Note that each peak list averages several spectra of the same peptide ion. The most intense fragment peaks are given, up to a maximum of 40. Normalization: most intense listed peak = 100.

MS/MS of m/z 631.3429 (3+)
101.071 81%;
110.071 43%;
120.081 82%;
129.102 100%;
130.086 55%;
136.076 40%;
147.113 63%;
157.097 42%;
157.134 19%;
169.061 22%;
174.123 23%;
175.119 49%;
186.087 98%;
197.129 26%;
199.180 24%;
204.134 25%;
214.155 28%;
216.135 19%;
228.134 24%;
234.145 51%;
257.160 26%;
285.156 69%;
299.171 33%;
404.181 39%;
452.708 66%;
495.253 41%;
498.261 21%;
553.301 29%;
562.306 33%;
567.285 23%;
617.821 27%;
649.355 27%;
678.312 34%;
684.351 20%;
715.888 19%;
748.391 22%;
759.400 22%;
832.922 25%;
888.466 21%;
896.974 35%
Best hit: VGQILEEPLLINTSLSK, carrying a potassium ion in place of a proton (+37.956 Da) at an undetermined site, 0.99
Species: Escherichia coli
Peak labels:
147.113: y1+
234.145: y2+
649.355: y6+
896.974: y16++
157.097: b2+
285.156: b3+
130.086: y1-NH3+
216.135: y2-H2O+
888.466: y16-NH3++
129.102: a2+
257.160: a3+
299.171: internal GQI
101.071: Imm-Q

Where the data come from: The sample derives from Escherichia coli. Frag. method: HCD.